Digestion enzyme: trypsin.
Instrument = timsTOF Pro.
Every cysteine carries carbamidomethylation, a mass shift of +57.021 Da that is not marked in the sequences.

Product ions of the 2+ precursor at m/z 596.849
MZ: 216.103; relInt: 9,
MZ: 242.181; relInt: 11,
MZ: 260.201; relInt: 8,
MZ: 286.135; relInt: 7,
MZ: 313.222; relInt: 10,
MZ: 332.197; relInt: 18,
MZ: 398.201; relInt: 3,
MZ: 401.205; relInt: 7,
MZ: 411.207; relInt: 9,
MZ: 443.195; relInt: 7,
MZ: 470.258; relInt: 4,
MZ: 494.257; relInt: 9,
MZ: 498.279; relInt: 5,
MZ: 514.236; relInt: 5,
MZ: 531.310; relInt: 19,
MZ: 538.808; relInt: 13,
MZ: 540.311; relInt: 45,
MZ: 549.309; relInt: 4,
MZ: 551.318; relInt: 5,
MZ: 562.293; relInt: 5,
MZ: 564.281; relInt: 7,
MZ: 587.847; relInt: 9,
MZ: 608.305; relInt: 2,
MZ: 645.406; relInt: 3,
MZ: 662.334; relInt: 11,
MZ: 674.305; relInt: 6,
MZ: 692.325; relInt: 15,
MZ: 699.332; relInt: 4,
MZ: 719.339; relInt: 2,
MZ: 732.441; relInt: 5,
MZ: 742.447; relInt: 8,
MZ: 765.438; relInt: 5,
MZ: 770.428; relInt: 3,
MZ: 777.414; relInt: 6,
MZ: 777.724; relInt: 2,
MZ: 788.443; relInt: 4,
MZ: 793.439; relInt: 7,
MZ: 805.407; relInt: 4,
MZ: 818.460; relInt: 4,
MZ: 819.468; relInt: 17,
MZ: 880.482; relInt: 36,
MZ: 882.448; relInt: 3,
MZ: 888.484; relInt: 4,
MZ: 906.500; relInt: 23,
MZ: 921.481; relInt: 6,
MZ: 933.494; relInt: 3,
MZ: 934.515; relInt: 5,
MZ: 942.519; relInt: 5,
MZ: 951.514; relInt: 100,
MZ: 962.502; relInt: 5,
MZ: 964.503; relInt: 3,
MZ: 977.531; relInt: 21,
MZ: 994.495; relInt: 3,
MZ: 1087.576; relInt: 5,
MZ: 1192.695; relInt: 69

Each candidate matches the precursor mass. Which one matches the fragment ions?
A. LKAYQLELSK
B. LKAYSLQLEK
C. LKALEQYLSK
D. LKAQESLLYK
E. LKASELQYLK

E
Matches (b and y ions) = 5 for A, 5 for B, 5 for C, 6 for D and 10 for E.

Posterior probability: 0.99
Peak identities:
242.181  b2
260.201  y2
313.222  b3
401.205  ASEL internal
531.310  y9-H2O 2+
540.311  y9 2+
551.318  y4
587.847  prec-H2O 2+
742.447  a7
770.428  b7
793.439  y6
880.482  y7
933.494  b8
951.514  y8
1192.695  prec